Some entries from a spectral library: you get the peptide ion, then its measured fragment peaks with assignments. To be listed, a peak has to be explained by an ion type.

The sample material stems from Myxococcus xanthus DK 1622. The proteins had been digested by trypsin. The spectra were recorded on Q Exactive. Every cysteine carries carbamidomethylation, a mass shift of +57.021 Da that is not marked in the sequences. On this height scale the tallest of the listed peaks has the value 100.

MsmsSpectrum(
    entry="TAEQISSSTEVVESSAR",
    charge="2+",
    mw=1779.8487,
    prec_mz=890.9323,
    mz=np.array([145.098, 173.092, 175.120, 201.087, 240.099, 246.158, 258.109, 302.136, 329.147, 412.185, 420.221, 430.195, 543.283, 549.266, 648.336, 747.400, 876.437, 977.483, 1064.528, 1151.554, 1220.570, 1238.587, 1351.663, 1479.728]),
    intensity=np.array([6, 25, 19, 4, 14, 4, 20, 16, 5, 5, 8, 25, 5, 16, 14, 6, 6, 9, 13, 27, 7, 100, 36, 6]),
    assignment=["a2", "b2", "y1", "AE internal", "EQ-H2O internal", "y2", "EQ internal", "b3", "AEQ internal", "b4-H2O", "y4", "b4", "b5", "y5", "y6", "y7", "y8", "y9", "y10", "y11", "y12-H2O", "y12", "y13", "y14"]
)
ID confidence: 99%